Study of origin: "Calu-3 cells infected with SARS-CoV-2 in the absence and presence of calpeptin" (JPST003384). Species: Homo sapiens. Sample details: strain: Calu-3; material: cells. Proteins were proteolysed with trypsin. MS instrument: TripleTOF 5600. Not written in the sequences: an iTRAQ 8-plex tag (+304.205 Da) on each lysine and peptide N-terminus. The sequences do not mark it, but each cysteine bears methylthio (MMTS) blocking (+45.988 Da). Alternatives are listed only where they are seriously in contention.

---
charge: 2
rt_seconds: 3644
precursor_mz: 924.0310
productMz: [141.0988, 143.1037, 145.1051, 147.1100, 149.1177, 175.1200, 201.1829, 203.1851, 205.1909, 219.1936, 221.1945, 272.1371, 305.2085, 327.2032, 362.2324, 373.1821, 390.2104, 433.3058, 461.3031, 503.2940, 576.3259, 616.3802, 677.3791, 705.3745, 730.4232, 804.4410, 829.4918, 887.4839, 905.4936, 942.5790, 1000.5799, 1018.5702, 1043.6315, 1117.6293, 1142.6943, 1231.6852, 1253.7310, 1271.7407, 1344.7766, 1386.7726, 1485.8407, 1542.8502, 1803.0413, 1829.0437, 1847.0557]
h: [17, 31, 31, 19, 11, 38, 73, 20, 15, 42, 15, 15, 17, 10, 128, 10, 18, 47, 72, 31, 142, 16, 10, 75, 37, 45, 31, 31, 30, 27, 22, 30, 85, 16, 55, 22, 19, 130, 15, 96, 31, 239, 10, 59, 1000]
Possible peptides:
  GVDEVTIVNILTNR (near certain)
Mods: only the fixed ones; Formula: C73[13C]7H139N22[15N]O26; Calculated monoisotopic mass: 1846.0467 Da; Intensity explained: 80%; Backbone bonds with an ion: 12 of 13; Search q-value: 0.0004; Source protein: Annexin A2 (ANXA2, P07355); Species: Homo sapiens
Marked peaks:
mz,ion
1847.0557,prec
576.3259,b3
1271.7407,y11
362.2324,b1
1386.7726,y12
1043.6315,y9
705.3745,b4
461.3031,b2
1142.6943,y10
433.3058,a2
804.4410,b5
175.1200,y1
730.4232,y6
1485.8407,y13
503.2940,y4
887.4839,b6-H2O
829.4918,y7
905.4936,b6
1018.5702,b7
942.5790,y8
1000.5799,b7-H2O
1231.6852,b9
1253.7310,y11-H2O
390.2104,y3
1117.6293,b8
616.3802,y5
1344.7766,b10
272.1371,y2-NH3
327.2032,int IVN
677.3791,a4
373.1821,y3-NH3